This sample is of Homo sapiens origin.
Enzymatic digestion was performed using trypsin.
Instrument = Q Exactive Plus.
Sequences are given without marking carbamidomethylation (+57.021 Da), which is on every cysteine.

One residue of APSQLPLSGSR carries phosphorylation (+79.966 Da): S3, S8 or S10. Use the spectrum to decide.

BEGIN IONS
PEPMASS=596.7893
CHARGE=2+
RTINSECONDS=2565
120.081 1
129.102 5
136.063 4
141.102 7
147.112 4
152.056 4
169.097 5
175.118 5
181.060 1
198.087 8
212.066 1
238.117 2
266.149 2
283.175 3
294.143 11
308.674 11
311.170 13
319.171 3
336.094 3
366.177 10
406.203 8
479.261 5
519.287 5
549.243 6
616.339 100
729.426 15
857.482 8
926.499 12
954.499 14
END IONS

APS(ph)QLPLSGSR, modified at S3. Putting the modification on S3 matches y(6)++ at 308.674, y(6) at 616.339 and y(7) at 729.426; putting it on S8 does not. S3, not S10, is consistent with y(6)++ at 308.674, y(6) at 616.339 and y(7) at 729.426.

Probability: 99%
Marked peaks:
y(1) 175.118
y(3) 319.171
y(4) 406.203
y(5) 519.287
y(6) 616.339
y(6)++ 308.674
y(7) 729.426
y(8) 857.482
b(2) 169.097
b(3) 336.094
y(9)-H3PO4 926.499
b(3)-H3PO4 238.117
b(4)-H3PO4 366.177
b(5)-H3PO4 479.261
a(2) 141.102